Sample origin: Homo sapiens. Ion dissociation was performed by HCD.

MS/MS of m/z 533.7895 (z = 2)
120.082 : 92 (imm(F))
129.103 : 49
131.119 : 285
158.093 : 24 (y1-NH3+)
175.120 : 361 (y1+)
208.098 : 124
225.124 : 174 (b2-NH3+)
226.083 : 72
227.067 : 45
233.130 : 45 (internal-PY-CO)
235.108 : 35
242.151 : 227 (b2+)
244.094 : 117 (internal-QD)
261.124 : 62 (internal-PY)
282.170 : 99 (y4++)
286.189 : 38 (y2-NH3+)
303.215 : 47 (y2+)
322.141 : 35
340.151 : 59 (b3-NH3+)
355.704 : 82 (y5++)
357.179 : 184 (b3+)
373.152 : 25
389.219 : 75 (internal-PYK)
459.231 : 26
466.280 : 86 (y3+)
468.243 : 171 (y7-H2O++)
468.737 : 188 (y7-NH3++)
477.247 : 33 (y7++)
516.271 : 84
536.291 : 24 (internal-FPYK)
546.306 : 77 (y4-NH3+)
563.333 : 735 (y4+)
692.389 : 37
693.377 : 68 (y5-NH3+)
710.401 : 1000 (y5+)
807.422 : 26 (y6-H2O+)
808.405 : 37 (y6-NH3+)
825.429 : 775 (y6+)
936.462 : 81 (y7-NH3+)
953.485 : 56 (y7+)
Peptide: LQDFPYKR (prob. 99%)
Elemental formula: C50H75N13O13
Theoretical neutral mass: 1065.5607 Da
Precursor mass error: +3.5 ppm
Intensity explained: 86%
Source protein: Protein-arginine deiminase type-3 (PADI3, Q9ULW8)
Taxon: Homo sapiens
Measured neutral mass: 1065.564 Da
Stretches of unproven order: none